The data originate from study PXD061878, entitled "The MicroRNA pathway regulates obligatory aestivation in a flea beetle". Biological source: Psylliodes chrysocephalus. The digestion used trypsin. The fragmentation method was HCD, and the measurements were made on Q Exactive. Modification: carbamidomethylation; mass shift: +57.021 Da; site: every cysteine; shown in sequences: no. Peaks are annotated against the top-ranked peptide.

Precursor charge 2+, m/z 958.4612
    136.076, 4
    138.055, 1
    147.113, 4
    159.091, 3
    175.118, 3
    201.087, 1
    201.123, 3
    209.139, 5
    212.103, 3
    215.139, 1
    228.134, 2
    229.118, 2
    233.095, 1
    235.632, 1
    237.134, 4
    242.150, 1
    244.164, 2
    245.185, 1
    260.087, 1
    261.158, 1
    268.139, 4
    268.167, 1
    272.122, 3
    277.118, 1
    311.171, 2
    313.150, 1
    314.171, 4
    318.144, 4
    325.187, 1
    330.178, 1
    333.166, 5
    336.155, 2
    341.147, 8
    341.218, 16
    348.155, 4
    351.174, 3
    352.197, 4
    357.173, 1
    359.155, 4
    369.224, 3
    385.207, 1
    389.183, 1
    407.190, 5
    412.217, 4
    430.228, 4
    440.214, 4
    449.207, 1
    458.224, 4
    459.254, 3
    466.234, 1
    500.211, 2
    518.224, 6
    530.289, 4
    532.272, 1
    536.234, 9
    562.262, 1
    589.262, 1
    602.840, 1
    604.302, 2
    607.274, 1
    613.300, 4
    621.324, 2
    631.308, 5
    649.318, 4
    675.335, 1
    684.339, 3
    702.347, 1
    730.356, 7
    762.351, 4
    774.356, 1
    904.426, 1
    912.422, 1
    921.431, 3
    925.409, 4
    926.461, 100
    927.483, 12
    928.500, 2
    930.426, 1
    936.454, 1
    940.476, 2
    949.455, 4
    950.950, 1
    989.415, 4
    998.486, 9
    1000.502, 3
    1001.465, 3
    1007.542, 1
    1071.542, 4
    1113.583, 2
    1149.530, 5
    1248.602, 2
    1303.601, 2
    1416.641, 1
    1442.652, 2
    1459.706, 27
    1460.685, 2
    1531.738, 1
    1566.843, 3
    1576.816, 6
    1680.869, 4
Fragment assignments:
mz,ion
175.118,y1 +R
369.224,y3 +PP
1303.601,y13
268.139,b2 +(pyro)-QR
466.234,b4 +PT
613.300,b5 +F
989.415,b9
774.356,b15 2+
352.197,y3-NH3
449.207,b4-NH3
925.409,b9-CH4SO
926.461,p-CH4SO 2+
949.455,p-H2O 2+
Hits: {"(pyro)-QRPTFGM(ox)GDSLGGPFPPR": "90%"}
Elemental formula: C85H126N24O25S
Share of listed intensity explained: 32%
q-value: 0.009
Another precursor seems to contribute: VGDSVPNVDLFEDAPTNK/2 at m/z 958.97, with y1 147.113, b3 272.122, b4 359.155, b5 458.224, y4 459.254, y5 530.289, y8 921.431, y11 1248.602, y13 1459.706